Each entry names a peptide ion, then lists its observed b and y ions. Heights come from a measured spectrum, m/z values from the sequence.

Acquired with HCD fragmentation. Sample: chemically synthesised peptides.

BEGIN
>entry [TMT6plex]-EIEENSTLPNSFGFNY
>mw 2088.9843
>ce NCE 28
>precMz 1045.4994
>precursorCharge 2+
#m/z|intensity %|Ion
296.124|13|y2
359.213|2|b1
443.193|3|y3
472.297|4|b2
500.214|3|y4
601.339|4|b3
647.282|4|y5
730.382|6|b4
734.314|3|y6
844.425|8|b5
931.457|9|b6
945.410|49|y8
1032.505|33|b7
1058.494|4|y9
1145.589|100|b8
1242.641|1|b9
1356.684|6|b10
1443.716|3|b11
1590.785|4|b12
1647.806|1|b13
END

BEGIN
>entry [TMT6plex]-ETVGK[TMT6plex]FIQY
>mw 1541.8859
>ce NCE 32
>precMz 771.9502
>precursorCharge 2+
#m/z|intensity %|Ion
310.140|4|y2
359.213|31|b1
460.260|24|b2
487.308|30|b5 2+
559.329|21|b3
560.842|78|b6 2+
616.350|8|b4
617.384|88|b7 2+
681.413|100|b8 2+
927.550|7|y5
973.608|7|b5
984.572|31|y6
1083.640|13|y7
1120.677|9|b6
1184.688|26|y8
1233.761|6|b7
END

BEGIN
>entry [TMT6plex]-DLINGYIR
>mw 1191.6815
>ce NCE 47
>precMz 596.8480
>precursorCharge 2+
#m/z|intensity %|Ion
175.119|93|y1
288.203|9|y2
345.197|100|b1
451.266|3|y3
458.281|77|b2
508.288|26|y4
571.365|40|b3
622.331|7|y5
685.408|24|b4
735.415|7|y6
742.430|35|b5
848.499|22|y7
905.493|3|b6
END

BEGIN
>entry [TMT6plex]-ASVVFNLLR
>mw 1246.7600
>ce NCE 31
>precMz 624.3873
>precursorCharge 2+
#m/z|intensity %|Ion
175.119|100|y1
288.203|6|y2
301.207|38|b1
388.239|23|b2
401.287|5|y3
487.308|32|b3
515.330|7|y4
586.376|78|b4
662.398|15|y5
733.445|40|b5
761.467|21|y6
847.488|84|b6
860.535|14|y7
947.567|54|y8
960.572|59|b7
1073.656|39|b8
END

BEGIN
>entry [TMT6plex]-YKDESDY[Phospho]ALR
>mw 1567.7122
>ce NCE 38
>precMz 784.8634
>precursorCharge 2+
#m/z|intensity %|Ion
175.119|100|y1
288.203|8|y2
484.232|7|b6 2+
521.328|17|b2
602.270|45|y4
636.355|34|b3
765.398|11|b4
804.329|12|y6
933.371|21|y7
967.457|31|b6
1048.398|10|y8
1394.608|13|b9
END

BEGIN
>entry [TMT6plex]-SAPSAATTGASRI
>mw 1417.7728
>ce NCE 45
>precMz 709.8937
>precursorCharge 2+
#m/z|intensity %|Ion
132.102|1|y1
288.203|7|y2
317.202|100|b1
375.235|3|y3
388.239|56|b2
446.272|3|y4
485.292|2|b3
503.294|7|y5
572.324|17|b4
604.341|6|y6
643.361|34|b5
644.346|13|b12 2+
705.389|5|y7
714.398|24|b6
776.426|5|y8
815.446|7|b7
847.463|3|y9
916.494|3|b8
934.495|5|y10
973.515|3|b9
1031.548|17|y11
1044.552|2|b10
1102.585|6|y12
END

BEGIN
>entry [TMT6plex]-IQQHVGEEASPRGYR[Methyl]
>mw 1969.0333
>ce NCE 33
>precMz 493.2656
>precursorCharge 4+
#m/z|intensity %|Ion
189.135|6|y1
331.690|2|y5 2+
343.254|8|b1
368.719|47|b4 2+
409.219|3|y3
410.725|14|y7 2+
418.253|10|b5 2+
446.764|3|b6 2+
457.897|5|y12 3+
471.313|21|b2
475.246|9|y8 2+
511.285|4|b7 2+
539.767|6|y9 2+
568.278|100|y10 2+
575.806|6|b8 2+
599.371|52|b3
611.325|1|b9 2+
617.812|48|y11 2+
686.342|6|y12 2+
736.430|9|b4
END

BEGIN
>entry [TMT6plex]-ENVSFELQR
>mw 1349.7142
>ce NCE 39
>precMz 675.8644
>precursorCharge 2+
#m/z|intensity %|Ion
175.119|100|y1
303.178|11|y2
359.213|39|b1
390.206|3|y6 2+
416.262|42|y3
473.256|36|b2
572.324|26|b3
659.356|37|b4
692.373|5|y5
779.405|15|y6
806.425|20|b5
878.473|6|y7
935.467|38|b6
992.516|15|y8
1048.551|9|b7
1176.610|8|b8
END

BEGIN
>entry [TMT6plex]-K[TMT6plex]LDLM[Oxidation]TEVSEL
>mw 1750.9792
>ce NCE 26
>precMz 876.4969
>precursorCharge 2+
#m/z|intensity %|Ion
261.145|2|y2
348.177|6|y3
447.245|2|y4
538.333|6|b5 2+
587.428|6|b1
588.857|9|b6 2+
653.378|77|b7 2+
677.335|1|y6
700.512|2|b2
702.912|100|b8 2+
746.428|47|b9 2+
810.950|77|b10 2+
815.539|18|b3
928.623|4|b4
937.455|2|y8
1075.659|3|b5
1176.706|2|b6
1305.749|4|b7
1404.817|4|b8
END